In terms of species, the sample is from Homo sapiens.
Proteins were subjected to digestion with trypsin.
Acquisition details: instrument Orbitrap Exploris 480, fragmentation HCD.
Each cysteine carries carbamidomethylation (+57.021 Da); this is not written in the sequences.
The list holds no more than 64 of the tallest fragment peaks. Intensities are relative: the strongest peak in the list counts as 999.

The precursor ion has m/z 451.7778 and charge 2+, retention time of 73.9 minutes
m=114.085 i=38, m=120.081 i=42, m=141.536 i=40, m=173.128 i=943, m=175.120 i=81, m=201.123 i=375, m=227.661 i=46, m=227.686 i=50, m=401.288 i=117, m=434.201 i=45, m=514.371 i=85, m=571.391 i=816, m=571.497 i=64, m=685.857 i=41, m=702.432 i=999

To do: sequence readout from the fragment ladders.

Precursor m/z = 451.7778, charge = 2+, neutral mass = 901.541 Da.

The y ladder begins at 19.018 (water plus a proton) and is read from the C-terminus:
y1 175.120: +156.102 = R
y3 401.288: +226.168 = a mass that would fit L/I + L/I
y4 514.371: +113.083 = L/I
y5 571.391: +57.020 = G
y6 702.432: +131.041 = M
What is left from the last y ion to MH+: 200.12 = maybe L/I + S, or T + V; order not shown

Result: <gap 200.12>MGL<gap 226.168>R, incomplete where a mass is shown. L is written for L/I.

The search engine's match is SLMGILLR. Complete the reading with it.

SL accounts for the 200.12 gap (calc. 200.116).
LL accounts for the 226.168 gap (calc. 226.168).
Its calculated mass is 901.542 Da, and the precursor gives 901.541.

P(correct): 99%
Labelled peaks: y6 702.432 | a2 173.128 | y5 571.391 | b2 201.123 | y3 401.288 | y4 514.371 | y1 175.120